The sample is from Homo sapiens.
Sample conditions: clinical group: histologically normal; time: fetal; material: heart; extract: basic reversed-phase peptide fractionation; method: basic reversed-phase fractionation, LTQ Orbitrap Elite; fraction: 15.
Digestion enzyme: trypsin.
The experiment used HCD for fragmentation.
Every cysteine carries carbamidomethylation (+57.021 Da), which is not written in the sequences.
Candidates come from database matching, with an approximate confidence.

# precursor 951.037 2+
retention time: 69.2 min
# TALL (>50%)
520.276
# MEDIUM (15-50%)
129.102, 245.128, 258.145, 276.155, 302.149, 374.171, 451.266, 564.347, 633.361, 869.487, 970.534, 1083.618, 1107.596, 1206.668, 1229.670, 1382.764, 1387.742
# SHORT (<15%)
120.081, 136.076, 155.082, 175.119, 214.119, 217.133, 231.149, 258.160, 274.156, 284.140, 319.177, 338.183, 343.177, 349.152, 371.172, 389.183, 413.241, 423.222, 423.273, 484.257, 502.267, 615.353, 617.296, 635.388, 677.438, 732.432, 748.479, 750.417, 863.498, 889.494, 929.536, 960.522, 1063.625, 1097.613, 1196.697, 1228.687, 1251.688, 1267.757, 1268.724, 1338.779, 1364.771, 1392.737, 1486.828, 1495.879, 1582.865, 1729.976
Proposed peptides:
1) [Carbamyl]-KFSLDALITHVLPFEK, probability 0.90
Modifications: carbamylation on the N-terminus | Elemental formula: C90H141N21O24 | Theoretical neutral mass: 1900.0458 Da | Bonds covered: 13 of 15 | Measured neutral mass: 1900.059 Da
Interpreted peaks:
120.081 → immonium F
129.102 → y1-18
217.133 → internal PF-28
245.128 → internal PF
258.145 → y2-18
276.155 → y2
302.149 → b2-17
319.177 → b2
338.183 → internal THV
374.171 → internal PFE
389.183 → b3-17
413.241 → internal LDAL
423.222 → y3
451.266 → internal ITHV
502.267 → b4-17
520.276 → y4
615.353 → y5-18
617.296 → b5-17
633.361 → y5
732.432 → y6
869.487 → y7
970.534 → y8
1083.618 → y9
1196.697 → y10
1251.688 → b11-17
1267.757 → y11
1364.771 → b12-17
1382.764 → y12
1582.865 → y14
1729.976 → y15